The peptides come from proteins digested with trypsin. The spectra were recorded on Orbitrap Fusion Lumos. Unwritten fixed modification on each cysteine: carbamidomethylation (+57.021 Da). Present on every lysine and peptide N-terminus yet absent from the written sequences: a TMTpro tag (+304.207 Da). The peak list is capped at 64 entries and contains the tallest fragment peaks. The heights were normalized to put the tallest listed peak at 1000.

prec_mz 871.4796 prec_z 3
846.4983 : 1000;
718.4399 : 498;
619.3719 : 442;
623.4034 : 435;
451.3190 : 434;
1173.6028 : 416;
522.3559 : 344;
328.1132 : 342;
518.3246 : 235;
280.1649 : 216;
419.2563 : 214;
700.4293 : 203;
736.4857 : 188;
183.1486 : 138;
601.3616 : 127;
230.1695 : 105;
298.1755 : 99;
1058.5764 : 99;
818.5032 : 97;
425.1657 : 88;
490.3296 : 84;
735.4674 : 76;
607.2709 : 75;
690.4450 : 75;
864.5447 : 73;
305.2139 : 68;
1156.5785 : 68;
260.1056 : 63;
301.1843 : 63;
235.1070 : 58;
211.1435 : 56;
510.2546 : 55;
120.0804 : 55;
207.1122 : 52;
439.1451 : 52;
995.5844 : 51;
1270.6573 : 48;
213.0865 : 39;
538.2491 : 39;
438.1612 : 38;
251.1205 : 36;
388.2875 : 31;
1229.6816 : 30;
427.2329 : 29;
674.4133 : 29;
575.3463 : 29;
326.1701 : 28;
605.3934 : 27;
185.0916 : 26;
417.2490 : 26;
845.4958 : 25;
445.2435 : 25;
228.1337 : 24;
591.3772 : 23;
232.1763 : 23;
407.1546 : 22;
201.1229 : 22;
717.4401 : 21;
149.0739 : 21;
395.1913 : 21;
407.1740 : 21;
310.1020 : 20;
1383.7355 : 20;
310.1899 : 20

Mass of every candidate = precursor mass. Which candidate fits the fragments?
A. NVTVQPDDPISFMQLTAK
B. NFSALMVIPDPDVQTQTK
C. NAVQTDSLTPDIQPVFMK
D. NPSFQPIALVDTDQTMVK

Answer: A, NVTVQPDDPISFMQLTAK. The b and y ions that match come to 16 for A, 2 for B, 2 for C and 2 for D.

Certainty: 99%
Marked peaks: imm F 120.0804 | internal PI-CO 183.1486 | internal PD-CO 185.0916 | internal VT 201.1229 | internal SF-CO 207.1122 | internal PI 211.1435 | internal PD 213.0865 | internal VQ 228.1337 | internal SF 235.1070 | internal MQ 260.1056 | internal PIS-H2O 280.1649 | internal PIS 298.1755 | cleaved tag 305.2139 | internal DPI 326.1701 | internal PDD 328.1132 | internal FMQ 407.1740 | b1 419.2563 | internal PDDP 425.1657 | internal PISF 445.2435 | y1 451.3190 | a2 490.3296 | b2 518.3246 | y2 522.3559 | internal PDDPI 538.2491 | a3 591.3772 | b3-H2O 601.3616 | y3-H2O 605.3934 | b3 619.3719 | y3 623.4034 | a4 690.4450 | b4-H2O 700.4293 | b4 718.4399 | y4 736.4857 | a5 818.5032 | b5 846.4983 | y5 864.5447 | y6 995.5844 | b7 1058.5764 | b8-NH3 1156.5785 | b8 1173.6028 | y8 1229.6816 | b9 1270.6573 | b10 1383.7355